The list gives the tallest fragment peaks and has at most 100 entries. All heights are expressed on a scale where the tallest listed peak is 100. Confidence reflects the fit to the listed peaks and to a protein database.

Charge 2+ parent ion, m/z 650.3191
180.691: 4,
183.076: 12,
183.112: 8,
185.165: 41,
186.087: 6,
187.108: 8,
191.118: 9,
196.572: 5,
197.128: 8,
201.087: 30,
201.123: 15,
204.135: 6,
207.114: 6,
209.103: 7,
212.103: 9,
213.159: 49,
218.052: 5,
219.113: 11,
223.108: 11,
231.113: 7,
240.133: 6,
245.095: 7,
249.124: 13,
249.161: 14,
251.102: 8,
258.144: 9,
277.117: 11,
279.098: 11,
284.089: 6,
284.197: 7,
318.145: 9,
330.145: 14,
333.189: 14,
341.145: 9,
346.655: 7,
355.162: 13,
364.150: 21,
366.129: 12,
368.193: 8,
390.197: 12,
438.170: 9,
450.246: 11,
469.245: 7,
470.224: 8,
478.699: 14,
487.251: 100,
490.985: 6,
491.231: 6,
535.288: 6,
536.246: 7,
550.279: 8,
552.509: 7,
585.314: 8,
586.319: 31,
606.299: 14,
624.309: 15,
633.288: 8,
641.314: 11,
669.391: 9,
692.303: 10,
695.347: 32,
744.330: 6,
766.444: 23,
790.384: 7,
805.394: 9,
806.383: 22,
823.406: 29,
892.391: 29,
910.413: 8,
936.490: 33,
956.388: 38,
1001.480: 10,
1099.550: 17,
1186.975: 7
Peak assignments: 390.197: y3 +NEK, 487.251: y4 +P, 624.309: y5 +H, 695.347: y6 +A, 823.406: y7 +Q, 936.490: y8 +L, 1099.550: y9 +Y, 550.279: y9^2, 201.087: b2 +EA, 364.150: b3 +Y, 258.144: y2-H2O, 469.245: y4-H2O, 470.224: y4-NH3, 606.299: y5-H2O, 805.394: y7-H2O, 806.383: y7-NH3, 183.076: b2-H2O, 641.314: precursor-H2O^2, 341.145: internal PNE, 450.246: internal LQAH
Best match: EAYLQAHPNEK
Chance of being right: 0.99
Chemical formula: C57H86N16O19; Calculated monoisotopic mass: 1298.6255 Da; Explained intensity: 40%; Cleavages seen: 7 of 10; Source protein: 30S ribosomal protein S1 (rpsA, Q8KFN4); Position in protein: 523-533; Organism: Chlorobaculum tepidum; Measured neutral mass: 1298.624 Da; Cleavage: one end was not made by the enzyme

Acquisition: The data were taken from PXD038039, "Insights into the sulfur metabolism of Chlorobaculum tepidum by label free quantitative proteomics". Organism: Chlorobaculum tepidum TLS. The sample: material: whole cell lysate; time: 20 hours post incubation. Protein cleavage by trypsin. Fragmented using HCD.